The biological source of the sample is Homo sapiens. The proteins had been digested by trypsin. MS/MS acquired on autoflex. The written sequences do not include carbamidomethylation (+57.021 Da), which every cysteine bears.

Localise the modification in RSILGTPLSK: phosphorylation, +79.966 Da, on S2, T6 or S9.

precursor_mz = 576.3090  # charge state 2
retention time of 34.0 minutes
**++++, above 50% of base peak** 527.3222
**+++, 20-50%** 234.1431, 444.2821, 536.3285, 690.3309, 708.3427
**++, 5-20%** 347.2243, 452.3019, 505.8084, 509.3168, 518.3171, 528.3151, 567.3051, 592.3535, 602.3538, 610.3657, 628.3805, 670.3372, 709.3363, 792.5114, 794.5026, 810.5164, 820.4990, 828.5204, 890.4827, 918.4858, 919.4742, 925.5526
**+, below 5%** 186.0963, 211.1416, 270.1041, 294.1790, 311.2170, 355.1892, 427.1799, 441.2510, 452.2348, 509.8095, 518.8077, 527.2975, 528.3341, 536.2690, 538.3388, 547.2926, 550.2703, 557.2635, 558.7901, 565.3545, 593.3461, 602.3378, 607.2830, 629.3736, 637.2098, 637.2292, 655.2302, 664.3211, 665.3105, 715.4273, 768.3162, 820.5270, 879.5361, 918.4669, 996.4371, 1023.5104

Evidence: y6 at 602.3538, y7 at 715.4273 and y8 at 828.5204. Fits S2. Does not fit T6. Supporting ion data: y2 at 234.1431, y4 at 444.2821 and b6 at 708.3427. Fit: S2, not S9. The location is S2: RS(+79.97)ILGTPLSK.

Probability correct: 99%
Ions assigned:
| m/z | ion |
|---|---|
| 211.1416 | int PL |
| 234.1431 | y2 |
| 347.2243 | y3 |
| 444.2821 | y4 |
| 452.3019 | b4-H3PO4 |
| 509.3168 | b5-H3PO4 |
| 527.3222 | p-H3PO4 2+ |
| 550.2703 | b4 |
| 567.3051 | p-H2O 2+ |
| 602.3538 | y6 |
| 610.3657 | b6-H3PO4 |
| 690.3309 | b6-H2O |
| 708.3427 | b6 |
| 715.4273 | y7 |
| 810.5164 | y8-H2O |
| 820.4990 | b8-H3PO4 |
| 828.5204 | y8 |
| 890.4827 | a8 |
| 918.4858 | b8 |